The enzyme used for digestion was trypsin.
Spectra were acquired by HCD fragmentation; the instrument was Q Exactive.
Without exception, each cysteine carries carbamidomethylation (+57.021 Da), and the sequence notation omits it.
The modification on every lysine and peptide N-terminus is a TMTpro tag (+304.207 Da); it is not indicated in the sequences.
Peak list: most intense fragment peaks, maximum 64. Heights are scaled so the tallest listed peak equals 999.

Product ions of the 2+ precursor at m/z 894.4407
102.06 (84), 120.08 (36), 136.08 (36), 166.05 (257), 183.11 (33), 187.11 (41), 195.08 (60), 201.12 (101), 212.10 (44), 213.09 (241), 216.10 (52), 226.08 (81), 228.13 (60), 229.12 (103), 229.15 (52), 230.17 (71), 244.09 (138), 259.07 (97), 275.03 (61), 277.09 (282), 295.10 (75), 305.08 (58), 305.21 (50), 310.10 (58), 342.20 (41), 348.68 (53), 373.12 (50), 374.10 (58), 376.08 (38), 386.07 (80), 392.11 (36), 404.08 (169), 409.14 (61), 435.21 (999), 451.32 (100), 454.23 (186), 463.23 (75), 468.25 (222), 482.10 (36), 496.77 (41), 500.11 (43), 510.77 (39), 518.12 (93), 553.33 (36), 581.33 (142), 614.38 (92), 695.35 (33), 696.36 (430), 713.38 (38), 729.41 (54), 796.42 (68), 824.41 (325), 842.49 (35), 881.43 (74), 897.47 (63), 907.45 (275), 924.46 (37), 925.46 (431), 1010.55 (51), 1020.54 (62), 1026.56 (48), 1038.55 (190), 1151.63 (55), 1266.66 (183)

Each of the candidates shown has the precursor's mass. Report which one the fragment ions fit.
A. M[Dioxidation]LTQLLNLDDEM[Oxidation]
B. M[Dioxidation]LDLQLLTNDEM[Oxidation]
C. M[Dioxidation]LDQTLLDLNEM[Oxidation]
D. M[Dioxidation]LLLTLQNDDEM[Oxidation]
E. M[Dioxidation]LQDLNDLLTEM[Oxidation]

M[Dioxidation]LDQTLLDLNEM[Oxidation], option C. A count of matched b and y ions gives 4 for A, 5 for B, 11 for C, 4 for D and 5 for E.

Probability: 90%
Annotated peaks:
imm. E	102.06
y1	166.05
internal LD-28	201.12
internal DQ-28	216.10
internal LN	228.13
internal LD	229.12
internal DQ	244.09
y2-18	277.09
y2	295.10
whole tag	305.21
internal LLD	342.20
y3-17	392.11
y3	409.14
b1	468.25
a2	553.33
b2	581.33
b3	696.36
a4	796.42
b4	824.41
a5	897.47
b5-18	907.45
b5	925.46
a6	1010.55
b6-18	1020.54
b6	1038.55
b7	1151.63
b8	1266.66